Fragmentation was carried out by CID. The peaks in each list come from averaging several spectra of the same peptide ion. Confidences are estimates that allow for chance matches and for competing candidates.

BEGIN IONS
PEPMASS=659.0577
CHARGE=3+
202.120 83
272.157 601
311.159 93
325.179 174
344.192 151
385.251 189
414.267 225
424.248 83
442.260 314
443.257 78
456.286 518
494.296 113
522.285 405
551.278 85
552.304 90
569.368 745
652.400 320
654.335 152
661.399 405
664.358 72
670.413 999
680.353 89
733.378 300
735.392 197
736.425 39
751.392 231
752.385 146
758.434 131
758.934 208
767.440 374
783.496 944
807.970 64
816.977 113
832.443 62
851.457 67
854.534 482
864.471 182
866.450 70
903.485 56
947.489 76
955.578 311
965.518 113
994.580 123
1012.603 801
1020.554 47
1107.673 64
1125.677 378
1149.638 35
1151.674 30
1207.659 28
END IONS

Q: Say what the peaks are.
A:
385.251	y3 +LPR
456.286	y4 +A
569.368	y5 +L
670.413	y6 +T
783.496	y7 +L
854.534	y8 +A
955.578	y9 +T
1012.603	y10 +G
1125.677	y11 +L
661.399	y13(2+) +PV
767.440	y15(2+) +PD
816.977	y16(2+) +V
272.157	b3 +SLA
442.260	b5 +AV
654.335	b7 +PD
751.392	b8 +P
1020.554	b11 +VLG
652.400	y6-H2O
994.580	y10-H2O
1107.673	y11-H2O
758.434	y15-H2O(2+)
758.934	y15-NH3(2+)
807.970	y16-H2O(2+)
325.179	b4-H2O
424.248	b5-H2O
733.378	b8-H2O
832.443	b9-H2O
414.267	a5
522.285	int. PDPVL
443.257	b5 iso1
752.385	b8 iso1

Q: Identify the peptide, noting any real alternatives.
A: SLAAVPDPVLGTALTLALPR
Confidence: 0.99

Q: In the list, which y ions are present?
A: y3, y4, y5, y6, y7, y8, y9, y10, y11, y13, y15 and y16.